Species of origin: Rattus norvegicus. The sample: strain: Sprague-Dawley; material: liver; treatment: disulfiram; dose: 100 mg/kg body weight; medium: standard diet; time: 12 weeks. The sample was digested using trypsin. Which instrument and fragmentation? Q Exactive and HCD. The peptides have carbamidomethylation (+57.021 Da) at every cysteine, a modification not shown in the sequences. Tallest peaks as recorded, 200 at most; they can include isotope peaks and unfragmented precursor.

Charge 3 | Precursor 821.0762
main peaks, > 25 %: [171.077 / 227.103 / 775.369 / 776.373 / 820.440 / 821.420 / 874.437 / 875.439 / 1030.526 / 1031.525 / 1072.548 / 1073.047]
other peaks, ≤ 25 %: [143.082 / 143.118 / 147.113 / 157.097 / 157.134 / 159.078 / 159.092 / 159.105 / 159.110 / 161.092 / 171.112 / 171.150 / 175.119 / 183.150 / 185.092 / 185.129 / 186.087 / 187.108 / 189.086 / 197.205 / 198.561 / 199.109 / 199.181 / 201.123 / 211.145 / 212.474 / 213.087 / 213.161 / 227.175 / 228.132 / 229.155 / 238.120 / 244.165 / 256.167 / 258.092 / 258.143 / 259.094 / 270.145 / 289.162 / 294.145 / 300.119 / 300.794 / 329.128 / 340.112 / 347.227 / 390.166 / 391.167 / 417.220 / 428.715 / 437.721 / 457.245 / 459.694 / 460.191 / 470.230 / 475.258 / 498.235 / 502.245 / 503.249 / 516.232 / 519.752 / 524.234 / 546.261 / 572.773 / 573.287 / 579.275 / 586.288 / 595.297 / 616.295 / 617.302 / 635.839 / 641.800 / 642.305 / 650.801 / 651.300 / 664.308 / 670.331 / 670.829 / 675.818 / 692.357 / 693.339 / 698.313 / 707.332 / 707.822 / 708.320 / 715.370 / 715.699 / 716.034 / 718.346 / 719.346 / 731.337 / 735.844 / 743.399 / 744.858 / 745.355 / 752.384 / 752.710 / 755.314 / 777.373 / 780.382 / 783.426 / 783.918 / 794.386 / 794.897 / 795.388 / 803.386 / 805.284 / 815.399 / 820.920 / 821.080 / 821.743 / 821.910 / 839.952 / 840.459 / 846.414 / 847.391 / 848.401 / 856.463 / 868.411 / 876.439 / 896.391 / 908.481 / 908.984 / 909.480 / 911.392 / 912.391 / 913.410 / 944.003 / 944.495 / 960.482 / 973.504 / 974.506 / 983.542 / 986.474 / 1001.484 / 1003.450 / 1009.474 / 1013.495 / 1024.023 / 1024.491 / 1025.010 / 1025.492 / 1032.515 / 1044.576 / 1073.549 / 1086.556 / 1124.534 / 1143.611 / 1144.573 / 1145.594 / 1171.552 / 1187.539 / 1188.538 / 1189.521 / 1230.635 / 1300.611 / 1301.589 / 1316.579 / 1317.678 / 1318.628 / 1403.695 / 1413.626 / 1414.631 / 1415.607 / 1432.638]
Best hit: unassigned
Precursor neutral mass: 2460.207 Da